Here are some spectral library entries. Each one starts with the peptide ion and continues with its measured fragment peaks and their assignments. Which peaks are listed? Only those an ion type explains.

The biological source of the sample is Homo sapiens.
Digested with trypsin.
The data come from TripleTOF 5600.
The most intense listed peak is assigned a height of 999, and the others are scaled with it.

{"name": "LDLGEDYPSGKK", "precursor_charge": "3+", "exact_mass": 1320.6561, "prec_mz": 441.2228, "ms2": [[84.082,120,"immonium K-NH3"],[86.096,532,"immonium L/I"],[129.101,346,"y1-H2O"],[130.089,120,"y1-NH3"],[136.077,448,"immonium Y"],[147.114,225,"y1"],[201.126,262,"a2"],[229.116,384,"b2"],[258.659,200,"y5++"],[332.225,199,"y3"],[415.180,180,"internal DLGE"],[419.264,140,"y4"],[490.744,140,"y9++"],[498.295,105,"y5-H2O"],[516.316,999,"y5"],[547.276,430,"y10++"],[596.278,260,"y11-NH3++"],[604.797,303,"y11++"],[625.293,126,"b6-H2O"],[643.301,125,"b6"],[679.368,106,"y6"],[923.446,126,"y8"]]}
Reliability: 0.99

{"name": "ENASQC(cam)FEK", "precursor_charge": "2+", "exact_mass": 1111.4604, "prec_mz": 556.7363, "ms2": [[129.102,112,"y1-H2O"],[216.100,119,"a2"],[244.090,140,"b2"],[297.122,252,"b3-H2O"],[356.158,140,"y5++"],[376.131,84,"internal SQC(cam)"],[423.231,196,"y3"],[426.191,84,"y7-H2O++"],[512.202,112,"b5-H2O"],[583.249,540,"y4"],[693.303,84,"y5-H2O"],[694.274,168,"y5-NH3"],[711.312,420,"y5"],[798.350,999,"y6"],[869.394,252,"y7"]]}
Reliability: 0.99

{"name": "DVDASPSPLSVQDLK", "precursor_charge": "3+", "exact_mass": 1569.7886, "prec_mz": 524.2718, "ms2": [[86.099,901,"immonium L/I"],[187.110,999,"a2"],[215.105,514,"b2"],[243.135,910,"y4-H2O++"],[450.270,384,"y8++"],[486.248,494,"y4-NH3"],[503.276,439,"y4"],[542.308,275,"y10++"],[602.340,386,"y5"],[640.329,500,"internal PLSVQD"],[654.268,275,"b7-H2O"],[802.466,275,"y7"],[899.510,549,"y8"],[986.559,275,"y9"]]}
Reliability: 0.90

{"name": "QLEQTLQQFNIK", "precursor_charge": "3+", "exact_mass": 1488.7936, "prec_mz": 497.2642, "ms2": [[86.097,999,"immonium L/I"],[120.082,361,"immonium F"],[242.150,346,"b2"],[260.195,269,"y2"],[371.192,356,"b3"],[374.238,254,"y3"],[521.309,560,"y4"],[582.278,731,"b5-H2O"],[632.339,457,"y5-NH3"],[649.371,583,"y5"],[745.402,217,"parent++"],[890.503,256,"y7"]]}
Reliability: 0.99